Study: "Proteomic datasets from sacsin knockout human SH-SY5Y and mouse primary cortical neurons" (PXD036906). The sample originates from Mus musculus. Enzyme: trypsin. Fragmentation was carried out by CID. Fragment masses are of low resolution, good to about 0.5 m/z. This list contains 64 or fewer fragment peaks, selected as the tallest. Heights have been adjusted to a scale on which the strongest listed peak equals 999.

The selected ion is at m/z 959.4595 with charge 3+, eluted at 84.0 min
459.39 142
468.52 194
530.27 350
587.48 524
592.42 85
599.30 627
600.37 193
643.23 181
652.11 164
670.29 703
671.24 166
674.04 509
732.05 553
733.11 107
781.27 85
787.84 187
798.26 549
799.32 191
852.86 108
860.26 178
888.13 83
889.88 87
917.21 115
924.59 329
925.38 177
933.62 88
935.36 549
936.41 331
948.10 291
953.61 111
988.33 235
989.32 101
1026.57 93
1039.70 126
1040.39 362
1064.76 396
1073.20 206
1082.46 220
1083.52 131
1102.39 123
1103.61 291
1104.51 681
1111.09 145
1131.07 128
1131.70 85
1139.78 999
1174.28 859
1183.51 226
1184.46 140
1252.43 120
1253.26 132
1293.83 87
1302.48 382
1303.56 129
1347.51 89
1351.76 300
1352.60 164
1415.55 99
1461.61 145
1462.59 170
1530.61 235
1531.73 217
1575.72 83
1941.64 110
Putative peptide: (tmt)-ANDSDQGANAEIDYTFHQAPEVVR 0.99
Calculated monoisotopic mass: 2875.3576 Da
Precursor error: -0.3 ppm
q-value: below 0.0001
Protein's organism: Mus musculus
Observed mass: 2875.357 Da
Labelled peaks:
459.39 142 <?>
468.52 194 <?>
530.27 350 <b3>
587.48 524 <?>
592.42 85 <y10++ or y15+++>
599.30 627 <y5>
600.37 193 <y5 M+1>
643.23 181 <?>
652.11 164 <?>
670.29 703 <y6>
671.24 166 <y6 M+1>
674.04 509 <y11++>
732.05 553 <?>
733.11 107 <?>
781.27 85 <y7-NH3>
787.84 187 <y13++>
798.26 549 <y7>
799.32 191 <y7 M+1>
852.86 108 <y14++>
860.26 178 <b6>
888.13 83 <y15++>
889.88 87 <?>
917.21 115 <b7>
924.59 329 <?>
925.38 177 <?>
933.62 88 <?>
935.36 549 <y8>
936.41 331 <y8 M+1>
948.10 291 <?>
953.61 111 <precursor-H2O+++>
988.33 235 <b8>
989.32 101 <b8 M+1>
1026.57 93 <?>
1039.70 126 <?>
1040.39 362 <b17++>
1064.76 396 <?>
1073.20 206 <y19++>
1082.46 220 <y9>
1083.52 131 <y9 M+1>
1102.39 123 <b9>
1103.61 291 <?>
1104.51 681 <?>
1111.09 145 <?>
1131.07 128 <?>
1131.70 85 <?>
1139.78 999 <b19++>
1174.28 859 <y21++>
1183.51 226 <y10>
1184.46 140 <y10 M+1>
1252.43 120 <b21++>
1253.26 132 <?>
1293.83 87 <?>
1302.48 382 <b11>
1303.56 129 <b11 M+1>
1347.51 89 <?>
1351.76 300 <b23++>
1352.60 164 <?>
1415.55 99 <b12>
1461.61 145 <y12>
1462.59 170 <?>
1530.61 235 <b13>
1531.73 217 <b13 M+1>
1575.72 83 <?>
1941.64 110 <b16>